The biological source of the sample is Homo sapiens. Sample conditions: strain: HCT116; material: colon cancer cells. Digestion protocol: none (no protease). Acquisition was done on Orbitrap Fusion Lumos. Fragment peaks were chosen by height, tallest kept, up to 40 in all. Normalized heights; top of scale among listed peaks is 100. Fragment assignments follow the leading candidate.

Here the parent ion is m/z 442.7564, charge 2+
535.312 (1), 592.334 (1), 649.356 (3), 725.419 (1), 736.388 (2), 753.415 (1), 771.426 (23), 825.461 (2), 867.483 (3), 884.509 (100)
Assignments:
753.42: b8
535.31: b5-NH3
592.33: b6-NH3
649.36: b7-NH3
736.39: b8-NH3
725.42: a8
884.51: precursor
Peptide call: RRAPAGGSL - 60%
Precursor neutral mass: 883.498 Da